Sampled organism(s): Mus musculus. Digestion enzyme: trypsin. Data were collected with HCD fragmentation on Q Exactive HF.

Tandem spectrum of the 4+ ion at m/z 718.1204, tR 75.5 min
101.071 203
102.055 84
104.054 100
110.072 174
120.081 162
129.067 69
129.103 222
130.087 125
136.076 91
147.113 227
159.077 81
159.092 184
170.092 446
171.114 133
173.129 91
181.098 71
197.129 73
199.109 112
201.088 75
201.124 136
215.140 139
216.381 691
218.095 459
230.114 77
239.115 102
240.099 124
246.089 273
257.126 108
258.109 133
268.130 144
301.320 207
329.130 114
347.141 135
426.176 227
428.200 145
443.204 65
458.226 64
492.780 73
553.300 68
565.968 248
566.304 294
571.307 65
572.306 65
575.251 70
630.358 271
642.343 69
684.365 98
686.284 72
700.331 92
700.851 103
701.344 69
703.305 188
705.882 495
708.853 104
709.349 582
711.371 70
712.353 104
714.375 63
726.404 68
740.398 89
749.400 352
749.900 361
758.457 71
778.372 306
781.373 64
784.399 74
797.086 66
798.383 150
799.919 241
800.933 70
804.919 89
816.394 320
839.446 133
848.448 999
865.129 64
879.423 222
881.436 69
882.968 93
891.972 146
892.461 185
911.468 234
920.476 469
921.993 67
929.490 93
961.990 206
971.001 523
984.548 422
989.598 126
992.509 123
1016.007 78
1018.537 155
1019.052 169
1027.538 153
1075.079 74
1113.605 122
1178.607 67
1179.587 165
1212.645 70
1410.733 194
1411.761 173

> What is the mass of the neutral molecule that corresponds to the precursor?
It is 2868.452 Da, since (m/z − 1.00728) × 4 gives that value.

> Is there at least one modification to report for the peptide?
Nope.

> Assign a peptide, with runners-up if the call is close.
NMTVEQLLTGSPTSPTVEPEKPTREK
How sure: 0.99
Lower-ranked matches: none

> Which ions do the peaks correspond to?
{"y1": 147.113, "y5": 630.358, "y6": 758.457, "y8": 984.548, "y8(2+)": 492.780, "y9": 1113.605, "y10": 1212.645, "y12": 1410.733, "y12(2+)": 705.882, "y13(2+)": 749.400, "y14(2+)": 799.919, "y15(2+)": 848.448, "y15(3+)": 565.968, "y16(2+)": 891.972, "y17(2+)": 920.476, "y18(2+)": 971.001, "y19(2+)": 1027.538, "b2": 246.089, "b3": 347.141, "b5": 575.251, "b6": 703.305, "b7": 816.394, "b8": 929.490, "y1-H2O": 129.103, "y1-NH3": 130.087, "y13-H2O(2+)": 740.398, "y15-H2O(2+)": 839.446, "y16-H2O(2+)": 882.968, "y18-H2O(2+)": 961.990, "y19-H2O(2+)": 1018.537, "y20-H2O(2+)": 1075.079, "b3-H2O": 329.130, "b4-H2O": 428.200, "b6-NH3": 686.284, "b7-H2O": 798.383, "b8-H2O": 911.468, "a2": 218.095, "int. TG": 159.077, "int. PT-CO": 171.114, "int. TV-CO": 173.129, "int. PT-H2O": 181.098, "int. LT-H2O": 197.129, "int. PT": 199.109, "int. TV": 201.124, "int. LT": 215.140, "int. EQ-CO": 230.114, "int. EQ-H2O": 240.099, "int. EQ": 258.109, "int. TVEQ": 458.226, "int. PEKPT": 553.300, "imm. Q": 101.071, "imm. E": 102.055, "imm. M": 104.054, "y15(3+) isotope": 566.304, "y13(2+) isotope": 749.900}

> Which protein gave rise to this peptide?
(E3-independent) E2 ubiquitin-conjugating enzyme UBE2O (Ube2o, Q6ZPJ3), residues 823 to 848.

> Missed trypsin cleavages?
The peptide has 1, after R24.